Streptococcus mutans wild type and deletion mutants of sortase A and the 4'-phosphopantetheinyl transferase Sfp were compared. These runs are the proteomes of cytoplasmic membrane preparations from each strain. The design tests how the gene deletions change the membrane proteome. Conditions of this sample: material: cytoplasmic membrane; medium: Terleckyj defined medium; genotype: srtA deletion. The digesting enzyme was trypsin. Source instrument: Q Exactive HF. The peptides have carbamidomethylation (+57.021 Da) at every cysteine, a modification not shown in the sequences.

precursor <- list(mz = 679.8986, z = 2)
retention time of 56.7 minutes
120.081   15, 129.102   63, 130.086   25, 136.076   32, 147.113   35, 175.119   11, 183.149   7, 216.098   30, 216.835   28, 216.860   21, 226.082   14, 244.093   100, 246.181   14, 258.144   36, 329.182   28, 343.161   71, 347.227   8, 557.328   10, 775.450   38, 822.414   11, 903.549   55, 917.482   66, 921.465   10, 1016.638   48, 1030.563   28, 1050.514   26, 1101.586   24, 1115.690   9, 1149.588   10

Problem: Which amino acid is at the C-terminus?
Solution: K = lysine.

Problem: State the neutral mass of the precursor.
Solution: Applying (m/z − 1.00728) × 2 yields 1357.783 Da.

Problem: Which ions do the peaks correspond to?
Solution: 147.113 = y1; 246.181 = y2; 347.227 = y3; 775.450 = y7; 903.549 = y8; 1016.638 = y9; 1115.690 = y10; 244.093 = b2; 343.161 = b3; 129.102 = y1-H2O; 130.086 = y1-NH3; 226.082 = b2-H2O; 216.098 = a2

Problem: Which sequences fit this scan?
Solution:
* NEVLKDISLTVK: 99%